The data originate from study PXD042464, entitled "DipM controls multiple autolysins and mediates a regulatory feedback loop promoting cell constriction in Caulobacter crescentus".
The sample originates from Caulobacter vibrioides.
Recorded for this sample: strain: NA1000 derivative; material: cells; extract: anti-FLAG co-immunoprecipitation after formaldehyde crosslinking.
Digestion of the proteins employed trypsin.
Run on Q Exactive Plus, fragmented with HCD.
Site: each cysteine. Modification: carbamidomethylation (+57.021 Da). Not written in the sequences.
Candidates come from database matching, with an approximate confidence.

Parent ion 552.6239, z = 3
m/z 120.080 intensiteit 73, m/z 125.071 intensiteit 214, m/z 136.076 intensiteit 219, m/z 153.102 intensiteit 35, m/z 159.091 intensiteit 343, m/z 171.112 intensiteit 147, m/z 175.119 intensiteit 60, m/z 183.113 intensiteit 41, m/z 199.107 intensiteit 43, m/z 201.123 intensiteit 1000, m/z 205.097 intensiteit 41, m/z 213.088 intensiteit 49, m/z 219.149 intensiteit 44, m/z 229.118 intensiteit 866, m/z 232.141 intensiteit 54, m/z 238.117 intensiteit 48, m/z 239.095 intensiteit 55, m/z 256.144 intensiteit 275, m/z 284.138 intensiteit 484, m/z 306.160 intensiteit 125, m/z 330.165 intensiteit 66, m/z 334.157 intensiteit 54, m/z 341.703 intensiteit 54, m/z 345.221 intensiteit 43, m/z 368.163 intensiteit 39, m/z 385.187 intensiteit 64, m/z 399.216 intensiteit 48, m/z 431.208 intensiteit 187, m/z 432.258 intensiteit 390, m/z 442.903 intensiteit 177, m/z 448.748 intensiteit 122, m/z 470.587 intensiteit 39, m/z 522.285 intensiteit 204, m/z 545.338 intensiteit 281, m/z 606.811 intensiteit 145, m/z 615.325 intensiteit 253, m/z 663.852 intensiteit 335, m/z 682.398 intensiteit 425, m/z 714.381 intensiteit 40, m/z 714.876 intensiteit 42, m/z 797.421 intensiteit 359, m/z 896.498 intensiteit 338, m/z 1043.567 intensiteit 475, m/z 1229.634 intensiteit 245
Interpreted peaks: 175.119 (y1+ +R), 232.141 (y2+ +G), 345.221 (y3+ +L), 432.258 (y4+ +S), 545.338 (y5+ +L), 682.398 (y6+ +H), 341.703 (y6++), 797.421 (y7+ +D), 399.216 (y7++), 896.498 (y8+ +V), 448.748 (y8++), 1043.567 (y9+ +F), 522.285 (y9++), 1229.634 (y10+ +W), 615.325 (y10++), 663.852 (y11++ +P), 442.903 (y11+++), 714.381 (y12++ +T), 229.118 (b2+ +VE), 330.165 (b3+ +T), 606.811 (y10-NH3++), 201.123 (a2+), 171.112 (internal LG), 199.107 (internal TP), 256.144 (internal PW-CO), 284.138 (internal PW), 306.160 (internal WF-CO), 334.157 (internal WF), 385.187 (internal TPW), 431.208 (internal PWF), 120.080 (imm F), 159.091 (imm W)
Putative peptide: VETPWFVDHLSLGR
Estimated probability: 99%
Alternatives: none
Calculated monoisotopic mass: 1654.8467 Da | Precursor mass error: +1.9 ppm | Matched intensity: 90% | Cleavages seen: 12 of 13 | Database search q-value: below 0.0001 | Protein: Lumazine-binding domain protein (CCNA_00889, A0A0H3C5U5) | Protein's organism: Caulobacter vibrioides | Neutral mass: 1654.850 Da